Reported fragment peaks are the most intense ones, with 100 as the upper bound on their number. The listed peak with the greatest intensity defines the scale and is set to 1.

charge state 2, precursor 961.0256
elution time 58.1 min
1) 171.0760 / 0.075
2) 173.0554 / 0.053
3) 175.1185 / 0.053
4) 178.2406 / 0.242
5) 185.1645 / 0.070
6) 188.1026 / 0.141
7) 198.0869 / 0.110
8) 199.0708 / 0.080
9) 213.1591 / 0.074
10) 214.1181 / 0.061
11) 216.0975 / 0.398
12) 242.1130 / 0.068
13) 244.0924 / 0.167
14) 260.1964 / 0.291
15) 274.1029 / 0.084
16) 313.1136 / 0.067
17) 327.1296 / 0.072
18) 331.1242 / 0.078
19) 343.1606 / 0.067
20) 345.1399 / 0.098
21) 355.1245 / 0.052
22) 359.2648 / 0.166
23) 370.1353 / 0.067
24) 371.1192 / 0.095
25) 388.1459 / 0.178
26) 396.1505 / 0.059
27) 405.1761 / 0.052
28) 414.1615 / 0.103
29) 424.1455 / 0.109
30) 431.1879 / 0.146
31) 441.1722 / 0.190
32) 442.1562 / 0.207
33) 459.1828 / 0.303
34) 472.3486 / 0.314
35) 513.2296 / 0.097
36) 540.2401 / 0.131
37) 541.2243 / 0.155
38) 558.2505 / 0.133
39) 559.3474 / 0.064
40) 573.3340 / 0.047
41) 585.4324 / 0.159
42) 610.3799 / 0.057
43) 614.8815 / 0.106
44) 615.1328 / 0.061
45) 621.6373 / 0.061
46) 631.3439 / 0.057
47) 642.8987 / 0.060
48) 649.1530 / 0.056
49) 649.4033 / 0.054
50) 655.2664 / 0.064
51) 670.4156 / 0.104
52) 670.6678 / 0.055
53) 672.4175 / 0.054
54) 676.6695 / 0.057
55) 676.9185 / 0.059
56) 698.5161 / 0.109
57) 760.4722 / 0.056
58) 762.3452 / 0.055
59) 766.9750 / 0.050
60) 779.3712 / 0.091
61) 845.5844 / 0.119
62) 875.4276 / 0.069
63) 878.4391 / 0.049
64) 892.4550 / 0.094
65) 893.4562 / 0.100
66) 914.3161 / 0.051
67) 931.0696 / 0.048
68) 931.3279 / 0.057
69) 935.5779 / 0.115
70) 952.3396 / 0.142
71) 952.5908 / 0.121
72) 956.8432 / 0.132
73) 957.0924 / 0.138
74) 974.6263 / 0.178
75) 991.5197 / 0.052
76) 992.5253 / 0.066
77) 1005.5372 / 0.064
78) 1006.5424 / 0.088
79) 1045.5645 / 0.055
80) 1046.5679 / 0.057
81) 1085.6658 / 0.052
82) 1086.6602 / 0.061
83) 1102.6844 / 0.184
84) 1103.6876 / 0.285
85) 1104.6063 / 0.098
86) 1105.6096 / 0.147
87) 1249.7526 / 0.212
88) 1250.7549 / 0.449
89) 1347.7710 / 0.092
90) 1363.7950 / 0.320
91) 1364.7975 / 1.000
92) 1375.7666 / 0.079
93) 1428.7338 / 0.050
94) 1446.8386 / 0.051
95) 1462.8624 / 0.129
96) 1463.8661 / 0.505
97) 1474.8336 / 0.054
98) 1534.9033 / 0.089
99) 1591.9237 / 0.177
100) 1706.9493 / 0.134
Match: NTDGAVNFQEFLILVIK, firm, 99%
Modifications: none
Formula: C89H141N21O26
Calculated monoisotopic mass: 1920.0357 Da
Matched intensity: 43%
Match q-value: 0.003
From protein: Protein S100-A8 (S100A8, P05109)
Protein's organism: Homo sapiens
Observed mass: 1920.037 Da
Specificity: one end was not made by the enzyme
Order not fixed by the main ion series: N1-T2, I16-K17
Assigned peaks: 216.0975 (b2), 1363.7950 (y11), 472.3486 (y4), 459.1828 (b5), 260.1964 (y2), 1249.7526 (y10), 442.1562 (b5-NH3), 441.1722 (b5-H2O), 1102.6844 (y9), 388.1459 (b4), 974.6263 (y8), 244.0924 (int DGA), 359.2648 (y3), 585.4324 (y5), 541.2243 (b6-NH3), 431.1879 (a5), 188.1026 (a2), 558.2505 (b6), 540.2401 (b6-H2O), 1462.8624 (y12), 845.5844 (y7), 198.0869 (b2-H2O), 698.5161 (y6), 345.1399 (int TDGA), 371.1192 (b4-NH3), 274.1029 (int TDG), 199.0708 (b2-NH3), 331.1242 (b3), 343.1606 (int DGAV), 313.1136 (b3-H2O), 370.1353 (b4-H2O), 655.2664 (b7-NH3), 1086.6602 (y9-NH3 isotope), 1085.6658 (y9-NH3), 405.1761 (int FQE)

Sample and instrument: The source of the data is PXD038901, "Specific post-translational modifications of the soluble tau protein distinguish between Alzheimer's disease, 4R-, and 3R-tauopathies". Source species: Homo sapiens. The sample was digested using trypsin. Instrument used: Orbitrap Fusion Lumos. Fragmentation used: HCD.